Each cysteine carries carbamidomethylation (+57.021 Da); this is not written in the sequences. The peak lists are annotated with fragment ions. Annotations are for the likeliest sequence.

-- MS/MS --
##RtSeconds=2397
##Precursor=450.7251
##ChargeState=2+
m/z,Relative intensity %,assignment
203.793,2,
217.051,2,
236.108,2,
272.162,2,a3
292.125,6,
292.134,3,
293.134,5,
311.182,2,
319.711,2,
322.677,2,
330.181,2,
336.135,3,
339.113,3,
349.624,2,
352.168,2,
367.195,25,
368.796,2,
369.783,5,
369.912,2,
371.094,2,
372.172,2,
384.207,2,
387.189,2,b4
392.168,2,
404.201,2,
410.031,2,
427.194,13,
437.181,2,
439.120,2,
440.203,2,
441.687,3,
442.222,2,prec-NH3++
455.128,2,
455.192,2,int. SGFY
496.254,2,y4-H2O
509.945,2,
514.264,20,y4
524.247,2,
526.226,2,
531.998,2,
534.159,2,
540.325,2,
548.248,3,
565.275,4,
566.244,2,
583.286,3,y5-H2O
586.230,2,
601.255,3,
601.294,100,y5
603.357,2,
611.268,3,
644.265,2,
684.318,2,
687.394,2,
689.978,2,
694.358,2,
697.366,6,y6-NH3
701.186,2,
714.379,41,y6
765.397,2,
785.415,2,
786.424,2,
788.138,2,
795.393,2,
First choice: EGISGFYK
P(correct): 80%
Measured neutral mass: 899.436 Da

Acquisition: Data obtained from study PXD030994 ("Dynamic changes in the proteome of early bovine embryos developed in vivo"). This one is from Bos taurus. Embryo pools lysed, reduced, alkylated and Trypsin/LysC digested with PreOmics iST kit; one embryo-equivalent (~300 ng) on Aurora C18 nanoLC column, 120 min gradient, timsTOF Pro DDA-PASEF; spectral counting quantification. Sample details: strain: Holstein (donor dams); material: pooled embryos; setting: developed in vivo; time: 8-12 cell stage. Protease used: trypsin. Mass spectrometer: timsTOF Pro.